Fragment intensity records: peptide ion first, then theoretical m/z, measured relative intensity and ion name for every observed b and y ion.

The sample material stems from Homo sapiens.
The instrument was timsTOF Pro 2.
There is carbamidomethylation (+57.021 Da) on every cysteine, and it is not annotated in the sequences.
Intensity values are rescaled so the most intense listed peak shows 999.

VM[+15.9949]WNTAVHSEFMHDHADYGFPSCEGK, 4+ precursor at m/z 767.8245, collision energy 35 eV
mz 433.190 intensity 349 (b3)
mz 493.208 intensity 265 (y4)
mz 677.292 intensity 493 (y6)
mz 684.288 intensity 427 (y12++)
mz 719.318 intensity 349 (b6)
mz 824.361 intensity 277 (y7)
mz 881.382 intensity 331 (y8)
mz 1012.923 intensity 512 (b17++)
mz 1013.907 intensity 566 (y17++)
mz 1044.446 intensity 427 (y9)
mz 1057.423 intensity 933 (y18++)
mz 1122.965 intensity 415 (b19++)
mz 1125.952 intensity 614 (y19++)
mz 1159.472 intensity 235 (y10)
mz 1196.499 intensity 999 (b20++)
mz 1411.590 intensity 325 (y24++)
mz 1482.595 intensity 217 (y13)

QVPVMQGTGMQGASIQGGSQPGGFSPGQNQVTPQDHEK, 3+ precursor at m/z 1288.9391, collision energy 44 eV
mz 683.354 intensity 82 (b6)
mz 753.353 intensity 541 (y6)
mz 782.871 intensity 82 (y14++)
mz 854.400 intensity 816 (y7)
mz 953.469 intensity 431 (y8)
mz 961.953 intensity 953 (y18++)
mz 1214.566 intensity 962 (b12)
mz 1285.603 intensity 192 (b13)
mz 1290.607 intensity 999 (y25++)
mz 1323.629 intensity 101 (y11)
mz 1591.731 intensity 660 (y32++)

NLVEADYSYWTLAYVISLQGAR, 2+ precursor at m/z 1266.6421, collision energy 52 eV
mz 431.236 intensity 641 (y4)
mz 456.245 intensity 715 (b4)
mz 527.282 intensity 999 (b5)
mz 631.352 intensity 831 (y6)
mz 642.309 intensity 589 (b6)
mz 744.436 intensity 820 (y7)
mz 805.373 intensity 694 (b7)
mz 843.505 intensity 452 (y8)
mz 892.405 intensity 704 (b8)
mz 1006.568 intensity 694 (y9)
mz 1055.468 intensity 936 (b9)
mz 1077.605 intensity 189 (y10)
mz 1190.689 intensity 337 (y11)
mz 1291.737 intensity 515 (y12)
mz 1455.679 intensity 95 (b12)
mz 1526.716 intensity 841 (b13)